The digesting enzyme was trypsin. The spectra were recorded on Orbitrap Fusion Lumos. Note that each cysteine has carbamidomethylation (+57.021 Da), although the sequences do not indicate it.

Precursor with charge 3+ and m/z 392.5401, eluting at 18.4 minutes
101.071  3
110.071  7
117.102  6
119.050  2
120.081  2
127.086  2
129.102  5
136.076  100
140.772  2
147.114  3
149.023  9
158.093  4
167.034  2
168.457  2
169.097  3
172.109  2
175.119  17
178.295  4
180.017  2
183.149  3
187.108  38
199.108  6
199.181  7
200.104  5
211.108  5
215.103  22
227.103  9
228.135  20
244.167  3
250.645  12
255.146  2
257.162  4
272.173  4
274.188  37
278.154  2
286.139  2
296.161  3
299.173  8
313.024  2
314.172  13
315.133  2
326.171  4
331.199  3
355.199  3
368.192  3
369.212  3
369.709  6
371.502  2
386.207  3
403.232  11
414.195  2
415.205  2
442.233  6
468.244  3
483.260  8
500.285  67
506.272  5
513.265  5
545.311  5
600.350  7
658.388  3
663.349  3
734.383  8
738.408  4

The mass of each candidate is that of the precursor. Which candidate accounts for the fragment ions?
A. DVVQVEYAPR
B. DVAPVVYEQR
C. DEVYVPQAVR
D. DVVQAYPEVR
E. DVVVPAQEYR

D

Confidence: confident
Peak annotations: Imm-Q = 101.071; Imm-Y = 136.076; y1-NH3 = 158.093; internal QA-CO = 172.109; y1 = 175.119; a2 = 187.108; internal PE-CO = 199.108; internal QA = 200.104; b2 = 215.103; internal PE = 227.103; internal VQ = 228.135; y4++ = 250.645; y2-NH3 = 257.162; y2 = 274.188; b3-H2O = 296.161; internal VQA = 299.173; b3 = 314.172; internal PEV = 326.171; y3-NH3 = 386.207; y3 = 403.232; b4 = 442.233; y4-NH3 = 483.260; y4 = 500.285; b5 = 513.265; y5 = 663.349; y6 = 734.383